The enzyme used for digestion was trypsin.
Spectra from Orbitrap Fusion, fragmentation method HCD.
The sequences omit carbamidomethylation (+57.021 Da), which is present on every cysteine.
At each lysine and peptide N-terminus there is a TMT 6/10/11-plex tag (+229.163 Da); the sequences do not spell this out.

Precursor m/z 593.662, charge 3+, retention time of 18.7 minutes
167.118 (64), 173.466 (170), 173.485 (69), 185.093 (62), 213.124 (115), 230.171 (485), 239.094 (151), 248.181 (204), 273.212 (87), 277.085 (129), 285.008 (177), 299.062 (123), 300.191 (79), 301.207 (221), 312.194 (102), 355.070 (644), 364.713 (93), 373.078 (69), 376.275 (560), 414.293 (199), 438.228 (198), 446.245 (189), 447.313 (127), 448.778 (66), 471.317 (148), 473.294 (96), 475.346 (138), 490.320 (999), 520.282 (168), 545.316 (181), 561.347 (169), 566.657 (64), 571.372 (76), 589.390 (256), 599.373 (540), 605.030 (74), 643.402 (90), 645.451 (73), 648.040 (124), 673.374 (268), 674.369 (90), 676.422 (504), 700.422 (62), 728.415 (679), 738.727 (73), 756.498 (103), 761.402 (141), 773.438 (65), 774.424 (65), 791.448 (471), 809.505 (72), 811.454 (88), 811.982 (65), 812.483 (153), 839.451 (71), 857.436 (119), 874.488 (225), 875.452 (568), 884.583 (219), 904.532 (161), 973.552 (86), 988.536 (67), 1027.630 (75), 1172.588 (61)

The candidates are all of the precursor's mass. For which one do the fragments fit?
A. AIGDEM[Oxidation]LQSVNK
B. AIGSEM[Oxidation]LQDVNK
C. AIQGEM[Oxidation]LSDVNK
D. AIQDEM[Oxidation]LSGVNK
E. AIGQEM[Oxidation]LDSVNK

Option: E; peptide: AIGQEM[Oxidation]LDSVNK. Count the b and y ions that match: 7 for A, 6 for B, 11 for C, 5 for D and 13 for E.

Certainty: 99%
Ion assignments: 490.320 is y2, 728.415 is b5, 875.452 is b6, 376.275 is y1, 599.373 is b4, 676.422 is y4, 230.171 is tag ion, 791.448 is y5, 589.390 is y3, 301.207 is b1, 414.293 is b2, 904.532 is y6, 471.317 is b3, 277.085 is int EM[Oxidation], 857.436 is b6-18, 473.294 is y2-17, 811.454 is b6-64, 273.212 is a1, 988.536 is b7, 773.438 is y5-18, 774.424 is y5-17, 700.422 is a5, 1172.588 is b9-18